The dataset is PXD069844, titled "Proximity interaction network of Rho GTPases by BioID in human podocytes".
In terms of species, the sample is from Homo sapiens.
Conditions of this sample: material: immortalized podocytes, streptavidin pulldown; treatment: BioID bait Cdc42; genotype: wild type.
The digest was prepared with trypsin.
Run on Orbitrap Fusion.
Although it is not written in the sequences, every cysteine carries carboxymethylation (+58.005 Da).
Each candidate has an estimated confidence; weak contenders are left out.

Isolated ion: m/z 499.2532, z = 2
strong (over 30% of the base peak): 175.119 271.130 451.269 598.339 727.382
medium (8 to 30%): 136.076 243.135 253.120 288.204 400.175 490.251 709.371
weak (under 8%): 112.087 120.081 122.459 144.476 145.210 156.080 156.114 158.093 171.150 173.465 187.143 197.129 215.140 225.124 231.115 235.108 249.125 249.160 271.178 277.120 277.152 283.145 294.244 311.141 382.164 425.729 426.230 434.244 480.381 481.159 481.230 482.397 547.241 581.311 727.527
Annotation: 175.119: y(1)+ | 288.204: y(2)+ | 451.269: y(3)+ | 598.339: y(4)+ | 727.382: y(5)+ | 271.130: b(2)+ | 400.175: b(3)+ | 547.241: b(4)+ | 158.093: y(1)-NH3+ | 271.178: y(2)-NH3+ | 434.244: y(3)-NH3+ | 581.311: y(4)-NH3+ | 709.371: y(5)-H2O+ | 253.120: b(2)-H2O+ | 382.164: b(3)-H2O+ | 243.135: a(2)+ | 490.251: prec-H2O++ | 249.125: EF-CO internal | 277.120: EF internal | 283.145: FY-CO internal | 311.141: FY internal | 112.087: imm(R-NH3) | 120.081: imm(F) | 136.076: imm(Y)
Leading candidate: (+27.99)-ELEFYLR
Confidence: 0.85
Other candidates: n/a
PTMs: formylation on the N-terminus | Monoisotopic mass: 996.4916 Da | Precursor mass error: +0.2 ppm | Share of listed intensity explained: 87% | Bonds covered: 5 of 6 | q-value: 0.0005 | Protein's organism: Homo sapiens | Neutral mass: 996.492 Da | Order not shown by the fragments: E1-L2